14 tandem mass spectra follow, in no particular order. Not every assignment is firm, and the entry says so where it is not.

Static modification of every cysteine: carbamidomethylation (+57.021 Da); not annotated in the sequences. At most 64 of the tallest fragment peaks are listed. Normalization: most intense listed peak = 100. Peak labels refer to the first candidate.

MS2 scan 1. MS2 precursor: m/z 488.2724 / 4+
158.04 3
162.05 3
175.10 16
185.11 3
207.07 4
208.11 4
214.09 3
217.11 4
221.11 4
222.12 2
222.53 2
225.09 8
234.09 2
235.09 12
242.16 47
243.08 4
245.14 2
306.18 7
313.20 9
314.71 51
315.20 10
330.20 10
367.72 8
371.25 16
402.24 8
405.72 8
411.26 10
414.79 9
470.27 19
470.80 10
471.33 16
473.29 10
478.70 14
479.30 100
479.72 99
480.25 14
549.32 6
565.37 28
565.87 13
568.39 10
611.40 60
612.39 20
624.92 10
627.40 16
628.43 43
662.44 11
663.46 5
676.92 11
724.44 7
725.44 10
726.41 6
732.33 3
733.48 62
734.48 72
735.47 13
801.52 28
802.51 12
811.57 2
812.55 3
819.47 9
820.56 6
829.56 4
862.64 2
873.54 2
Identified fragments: y1-NH3 = 158.04; y1 = 175.10; b4++ = 242.16; y3-NH3 or b7-H2O++ = 402.24; b7++ = 411.26; y7++ = 473.29; y9++ = 565.37; b6 = 734.48; b6 13C = 735.47; y14++ = 862.64
Match: ILRVDHSPSLRQEMLR - possible, 50%; alternatively other - possible, 50%

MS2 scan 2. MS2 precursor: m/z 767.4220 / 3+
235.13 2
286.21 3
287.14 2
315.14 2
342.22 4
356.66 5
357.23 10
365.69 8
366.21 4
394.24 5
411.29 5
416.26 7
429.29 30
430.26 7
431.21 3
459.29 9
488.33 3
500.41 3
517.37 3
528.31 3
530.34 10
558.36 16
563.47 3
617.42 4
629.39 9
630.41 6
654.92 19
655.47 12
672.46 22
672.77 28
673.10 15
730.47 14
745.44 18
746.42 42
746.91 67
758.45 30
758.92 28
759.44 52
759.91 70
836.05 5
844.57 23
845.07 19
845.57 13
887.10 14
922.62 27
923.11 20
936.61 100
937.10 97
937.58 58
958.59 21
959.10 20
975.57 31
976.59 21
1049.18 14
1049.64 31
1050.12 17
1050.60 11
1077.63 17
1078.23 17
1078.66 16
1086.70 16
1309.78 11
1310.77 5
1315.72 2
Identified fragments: b3 = 286.21; y3-NH3 = 315.14; y4-H2O = 411.29; y4 = 429.29; y4 13C = 430.26; y5 = 528.31; y10++ = 558.36; y15+++ = 563.47; y18+++ = 672.77; y15++ = 844.57; b16++ = 887.10; b17++ = 936.61; y17++ = 958.59; b19++ = 1049.18; b20++ = 1077.63
Match: LGDVVEVRPGYGRNFLVPQGK - probable, 90%
Modified residues: none | Residues whose order the peaks leave open: L1-D3, V5-E6, V7-Y11, G12-L16, P18-Q19

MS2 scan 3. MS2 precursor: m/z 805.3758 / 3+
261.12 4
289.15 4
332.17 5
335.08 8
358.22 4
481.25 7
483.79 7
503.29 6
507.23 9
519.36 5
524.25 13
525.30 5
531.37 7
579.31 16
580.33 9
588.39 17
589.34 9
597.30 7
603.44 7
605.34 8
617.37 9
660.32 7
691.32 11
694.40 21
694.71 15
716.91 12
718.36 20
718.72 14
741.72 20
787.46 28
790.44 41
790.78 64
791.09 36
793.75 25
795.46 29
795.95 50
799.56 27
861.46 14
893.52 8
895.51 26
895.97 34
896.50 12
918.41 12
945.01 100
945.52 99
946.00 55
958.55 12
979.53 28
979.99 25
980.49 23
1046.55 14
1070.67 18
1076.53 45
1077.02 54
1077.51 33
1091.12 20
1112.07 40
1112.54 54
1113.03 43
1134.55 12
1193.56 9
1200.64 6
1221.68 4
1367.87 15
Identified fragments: no ion series assigned
Match: no reliable match

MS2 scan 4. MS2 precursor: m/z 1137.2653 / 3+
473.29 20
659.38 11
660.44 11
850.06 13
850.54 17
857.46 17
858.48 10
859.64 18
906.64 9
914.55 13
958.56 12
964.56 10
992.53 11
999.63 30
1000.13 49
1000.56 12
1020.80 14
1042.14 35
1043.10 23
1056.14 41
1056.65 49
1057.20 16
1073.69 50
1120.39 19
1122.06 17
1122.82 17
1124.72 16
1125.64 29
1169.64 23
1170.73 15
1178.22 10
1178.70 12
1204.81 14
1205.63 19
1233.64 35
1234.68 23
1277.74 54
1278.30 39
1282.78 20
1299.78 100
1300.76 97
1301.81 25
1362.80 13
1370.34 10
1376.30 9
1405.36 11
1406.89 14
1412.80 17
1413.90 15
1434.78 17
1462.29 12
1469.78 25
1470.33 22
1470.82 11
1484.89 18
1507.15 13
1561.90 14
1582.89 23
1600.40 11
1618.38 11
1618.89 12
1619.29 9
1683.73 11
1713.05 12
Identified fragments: y4 = 473.29; y6 = 659.38; b18++ = 850.06; b10 = 857.46; b10 13C = 858.48; y8 = 859.64; b19++ = 914.55; b21++ = 999.63; b22++ = 1056.14; y10 = 1073.69; y21++ = 1124.72; a14 = 1205.63; b14 = 1233.64; b14 13C = 1234.68; y12-NH3 = 1282.78; y12 = 1299.78; y12 13C = 1300.76; y26++ = 1370.34; b28++ = 1376.30; y13 = 1412.80; y13 13C = 1413.90; y15 = 1582.89; b33++ = 1618.38
Match: GRGQSGGAGEFSAAPVIREVAIPETITVGELANR - probable, 90%
Modified residues: none | Residues whose order the peaks leave open: G1-A8, G9-E10, F11-A13, P15-R18, V20-A21, P23-E24, T25-I26, T27-V28, G29-E30, L31-N33

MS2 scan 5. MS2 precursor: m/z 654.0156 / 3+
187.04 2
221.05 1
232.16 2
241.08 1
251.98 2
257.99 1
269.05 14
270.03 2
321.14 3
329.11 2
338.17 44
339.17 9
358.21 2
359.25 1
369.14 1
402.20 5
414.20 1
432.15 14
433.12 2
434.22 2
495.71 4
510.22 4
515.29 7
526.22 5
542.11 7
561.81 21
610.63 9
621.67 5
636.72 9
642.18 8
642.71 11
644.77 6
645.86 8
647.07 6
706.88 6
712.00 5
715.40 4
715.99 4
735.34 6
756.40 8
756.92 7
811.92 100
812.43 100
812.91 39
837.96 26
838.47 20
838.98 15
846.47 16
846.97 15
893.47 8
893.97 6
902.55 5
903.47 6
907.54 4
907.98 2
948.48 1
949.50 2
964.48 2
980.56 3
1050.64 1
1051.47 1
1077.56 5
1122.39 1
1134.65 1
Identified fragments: b2 = 269.05; y2-NH3 = 321.14; y2 = 338.17; b3 = 432.15; b3 13C = 433.12; y15+++ = 610.63; b12++ = 712.00; y12++ = 715.40; y13-NH3++ or y13-H2O++ = 756.40; b14++ = 811.92; y14-NH3++ or y14-H2O++ = 837.96; y14++ = 846.47; b15++ = 893.47
Match: MHYVVANRVPVRAEYR - probable, 90%
Modified residues: none | Residues whose order the peaks leave open: V5-R12, A13-E14

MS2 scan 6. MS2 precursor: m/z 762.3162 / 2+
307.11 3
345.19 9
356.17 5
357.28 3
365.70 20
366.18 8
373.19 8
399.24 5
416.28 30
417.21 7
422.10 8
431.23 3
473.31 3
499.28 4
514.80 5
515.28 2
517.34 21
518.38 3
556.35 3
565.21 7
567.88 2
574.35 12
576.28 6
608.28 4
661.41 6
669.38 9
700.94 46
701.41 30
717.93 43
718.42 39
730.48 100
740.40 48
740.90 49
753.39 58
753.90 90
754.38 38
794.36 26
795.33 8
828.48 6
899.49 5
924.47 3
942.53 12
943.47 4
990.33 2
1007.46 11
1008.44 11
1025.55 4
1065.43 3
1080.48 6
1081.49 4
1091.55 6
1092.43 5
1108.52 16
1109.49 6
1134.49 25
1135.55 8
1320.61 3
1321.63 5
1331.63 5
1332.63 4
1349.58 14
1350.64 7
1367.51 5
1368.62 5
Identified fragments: no ion series assigned
Match: unassigned

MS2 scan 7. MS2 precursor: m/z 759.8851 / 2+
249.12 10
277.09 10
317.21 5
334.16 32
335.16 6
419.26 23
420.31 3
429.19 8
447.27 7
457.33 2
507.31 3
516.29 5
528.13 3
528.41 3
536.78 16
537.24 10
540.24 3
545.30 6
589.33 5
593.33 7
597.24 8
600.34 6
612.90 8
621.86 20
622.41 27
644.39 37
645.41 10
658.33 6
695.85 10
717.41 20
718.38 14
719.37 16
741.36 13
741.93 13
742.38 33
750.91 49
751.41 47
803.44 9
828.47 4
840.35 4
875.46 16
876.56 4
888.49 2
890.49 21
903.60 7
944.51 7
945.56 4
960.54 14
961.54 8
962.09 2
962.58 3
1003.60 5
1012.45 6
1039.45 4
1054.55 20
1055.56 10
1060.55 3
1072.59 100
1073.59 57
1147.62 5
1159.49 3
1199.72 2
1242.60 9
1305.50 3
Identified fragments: a2 = 249.12; b2 = 277.09; b3-NH3 = 317.21; b3 = 334.16; a4 = 419.26; b4-H2O = 429.19; b4 = 447.27; y4 = 507.31; a5 = 516.29; y9++ = 536.78; y10++ = 593.33; y11-H2O++ = 612.90; y11++ = 621.86; y5 = 644.39; y5 13C = 645.41; y6-H2O = 741.36; b7-H2O or y6-NH3 = 742.38; precursor-H2O++ = 750.91; b8 = 875.46; b8 13C = 876.56; y7 = 888.49; b9 = 1012.45; y9-H2O = 1054.55; y9 = 1072.59; y9 13C = 1073.59; b10 = 1159.49; y11 = 1242.60
Match: YLGLPSEDHFRGK - probable, 90%
Modified residues: none | Residues whose order the peaks leave open: Y1-L2, P5-S6, E7-D8, R11-K13

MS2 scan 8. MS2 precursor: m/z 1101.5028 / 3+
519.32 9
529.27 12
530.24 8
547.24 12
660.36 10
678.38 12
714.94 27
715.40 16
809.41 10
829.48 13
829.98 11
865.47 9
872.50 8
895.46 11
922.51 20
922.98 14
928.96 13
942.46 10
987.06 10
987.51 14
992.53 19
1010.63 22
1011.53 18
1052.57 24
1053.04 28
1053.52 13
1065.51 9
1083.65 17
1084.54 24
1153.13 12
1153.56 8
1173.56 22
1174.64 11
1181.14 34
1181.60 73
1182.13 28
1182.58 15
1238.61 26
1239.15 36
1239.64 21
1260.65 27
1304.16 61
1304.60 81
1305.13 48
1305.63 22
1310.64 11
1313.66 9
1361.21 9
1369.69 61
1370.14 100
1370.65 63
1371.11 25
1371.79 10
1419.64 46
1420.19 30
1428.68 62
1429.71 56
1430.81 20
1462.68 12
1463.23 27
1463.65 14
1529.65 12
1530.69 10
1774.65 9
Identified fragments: y5 = 519.32; b6-H2O = 547.24; b7-H2O = 678.38; y13++ = 714.94; b8-H2O = 809.41; y15++ = 829.48; y8 = 895.46; y17++ = 922.51; b18-H2O++ = 928.96; b9 = 942.46; y9-H2O = 992.53; y9 = 1010.63; y9 13C = 1011.53; y19++ = 1052.57; b21++ = 1065.51; y10 = 1173.56; y10 13C = 1174.64; y22++ = 1181.14; y23++ = 1238.61; y11 = 1260.65; y24++ = 1304.16; y12-H2O = 1313.66; y25++ = 1369.69; y26++ = 1419.64; y13 = 1428.68; y13 13C = 1429.71; y27++ = 1462.68; y14 = 1529.65; y14 13C = 1530.69
Match: SGFSSVMMDGSLMEDAKTPASYDYNVTVTAK - confident, 99%
Modified residues: none | Residues whose order the peaks leave open: S1-S4, G10-L12, M13-E14, D15-A16, P19-A20, Y24-V26, T27-K31

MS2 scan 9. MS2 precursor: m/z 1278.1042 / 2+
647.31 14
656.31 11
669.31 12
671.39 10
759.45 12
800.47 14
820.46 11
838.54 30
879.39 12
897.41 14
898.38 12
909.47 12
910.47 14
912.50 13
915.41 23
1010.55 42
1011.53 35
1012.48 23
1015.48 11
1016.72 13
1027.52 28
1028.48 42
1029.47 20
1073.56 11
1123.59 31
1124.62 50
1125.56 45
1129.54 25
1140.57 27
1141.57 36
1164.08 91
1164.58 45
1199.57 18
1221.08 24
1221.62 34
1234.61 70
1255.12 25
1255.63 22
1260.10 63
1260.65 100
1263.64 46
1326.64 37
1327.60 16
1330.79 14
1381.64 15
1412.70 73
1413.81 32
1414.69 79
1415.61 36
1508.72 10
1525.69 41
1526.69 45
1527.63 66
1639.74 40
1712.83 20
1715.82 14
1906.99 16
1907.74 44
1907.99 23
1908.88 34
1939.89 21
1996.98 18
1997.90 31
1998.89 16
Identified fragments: y9 = 1027.52; y10 = 1141.57; y22++ = 1221.62; y11 = 1255.63; b13 = 1414.69; b13 13C = 1415.61; a16 = 1715.82
Match: LSDQYASSVTTFNNNTNLPDPTR - possible, 55%; alternatively other - possible, 45%

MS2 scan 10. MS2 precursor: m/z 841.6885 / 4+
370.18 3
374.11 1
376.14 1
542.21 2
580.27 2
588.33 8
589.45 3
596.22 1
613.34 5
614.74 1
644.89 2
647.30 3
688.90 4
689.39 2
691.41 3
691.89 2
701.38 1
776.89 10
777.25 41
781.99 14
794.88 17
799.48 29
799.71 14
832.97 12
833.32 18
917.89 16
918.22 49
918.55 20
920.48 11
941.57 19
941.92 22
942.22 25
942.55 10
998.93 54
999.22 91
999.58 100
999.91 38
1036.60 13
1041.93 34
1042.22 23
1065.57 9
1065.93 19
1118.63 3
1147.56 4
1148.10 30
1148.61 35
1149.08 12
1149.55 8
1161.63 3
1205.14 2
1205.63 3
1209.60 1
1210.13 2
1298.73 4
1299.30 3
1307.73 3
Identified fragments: b4 = 370.18; b6 = 542.21; y5 = 588.33; y5 13C = 589.45; b7 = 613.34; y11++ = 644.89; b16++ = 776.89; b17++ = 833.32; b19++ = 918.22; y26+++ = 941.92; y28+++ = 999.22; y29+++ = 1041.93; y30+++ = 1065.57; y20-H2O++ = 1118.63
Match: GLAQGDAPDLATRVEGLLGQIEHLASYGENLR - probable, 90%
Modified residues: none | Residues whose order the peaks leave open: G1-L2, G5-D6, P8-G16, L18-G19, Q20-I21, E22-Y27, G28-R32

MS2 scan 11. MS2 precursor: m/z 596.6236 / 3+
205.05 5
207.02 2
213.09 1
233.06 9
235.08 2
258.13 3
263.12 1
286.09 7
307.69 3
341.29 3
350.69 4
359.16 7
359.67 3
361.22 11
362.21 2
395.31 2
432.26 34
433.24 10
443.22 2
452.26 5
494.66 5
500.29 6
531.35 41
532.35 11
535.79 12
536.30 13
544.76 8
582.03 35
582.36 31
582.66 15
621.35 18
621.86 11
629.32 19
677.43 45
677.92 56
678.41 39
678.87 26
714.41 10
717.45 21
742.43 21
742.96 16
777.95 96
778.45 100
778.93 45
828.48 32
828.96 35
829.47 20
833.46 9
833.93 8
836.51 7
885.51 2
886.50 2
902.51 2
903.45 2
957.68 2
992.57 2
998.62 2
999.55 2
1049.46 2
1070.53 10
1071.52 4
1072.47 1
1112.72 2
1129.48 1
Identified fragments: no ion series assigned
Match: unidentified

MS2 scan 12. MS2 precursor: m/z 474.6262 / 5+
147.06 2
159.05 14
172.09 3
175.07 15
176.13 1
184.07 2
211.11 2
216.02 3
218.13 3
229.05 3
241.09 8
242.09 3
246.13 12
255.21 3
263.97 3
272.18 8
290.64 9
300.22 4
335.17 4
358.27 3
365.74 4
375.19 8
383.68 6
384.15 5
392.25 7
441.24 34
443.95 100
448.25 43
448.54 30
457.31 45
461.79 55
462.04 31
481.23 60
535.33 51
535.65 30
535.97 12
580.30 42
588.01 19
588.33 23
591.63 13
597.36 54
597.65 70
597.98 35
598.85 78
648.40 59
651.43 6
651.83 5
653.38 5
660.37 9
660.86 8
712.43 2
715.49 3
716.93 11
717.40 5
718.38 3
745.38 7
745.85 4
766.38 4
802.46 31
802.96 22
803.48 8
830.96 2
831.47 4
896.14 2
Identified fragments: no ion series assigned
Match: none found

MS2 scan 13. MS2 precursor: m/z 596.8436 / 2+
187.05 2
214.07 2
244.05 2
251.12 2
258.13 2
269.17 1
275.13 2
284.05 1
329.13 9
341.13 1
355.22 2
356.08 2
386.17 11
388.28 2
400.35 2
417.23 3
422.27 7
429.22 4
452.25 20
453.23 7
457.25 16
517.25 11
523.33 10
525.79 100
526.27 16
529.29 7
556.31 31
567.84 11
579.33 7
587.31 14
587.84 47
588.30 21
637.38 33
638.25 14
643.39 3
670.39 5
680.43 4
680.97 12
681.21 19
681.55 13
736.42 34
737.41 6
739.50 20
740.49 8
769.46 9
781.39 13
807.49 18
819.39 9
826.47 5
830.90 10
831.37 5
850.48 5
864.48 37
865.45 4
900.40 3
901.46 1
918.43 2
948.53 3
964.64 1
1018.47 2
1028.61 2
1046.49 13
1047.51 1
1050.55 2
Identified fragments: no ion series assigned
Match: unassigned

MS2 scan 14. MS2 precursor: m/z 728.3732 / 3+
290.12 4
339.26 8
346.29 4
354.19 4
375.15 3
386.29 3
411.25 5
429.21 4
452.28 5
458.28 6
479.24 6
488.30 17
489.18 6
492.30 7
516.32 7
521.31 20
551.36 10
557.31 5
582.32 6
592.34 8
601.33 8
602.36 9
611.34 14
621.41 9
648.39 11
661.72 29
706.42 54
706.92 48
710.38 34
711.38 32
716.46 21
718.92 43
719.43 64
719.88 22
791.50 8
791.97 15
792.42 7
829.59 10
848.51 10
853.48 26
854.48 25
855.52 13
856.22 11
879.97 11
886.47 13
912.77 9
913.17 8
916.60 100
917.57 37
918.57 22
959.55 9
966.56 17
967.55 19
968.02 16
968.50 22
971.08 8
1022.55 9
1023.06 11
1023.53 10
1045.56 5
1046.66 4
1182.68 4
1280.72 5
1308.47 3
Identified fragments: no ion series assigned
Match: no reliable match

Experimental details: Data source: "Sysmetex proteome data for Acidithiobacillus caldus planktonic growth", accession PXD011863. The material is from Acidithiobacillus caldus. Part of a biomining project studying planktonic and mineral-attached (biofilm) cells of acidophilic bacteria during chalcopyrite bioleaching, alone or in combinations and inoculation orders. This dataset holds proteomes of planktonic Acidithiobacillus caldus cells. Enzymatic digestion was performed using trypsin. MS/MS acquired on LTQ Orbitrap Elite. Fragment tolerance: 0.5 m/z.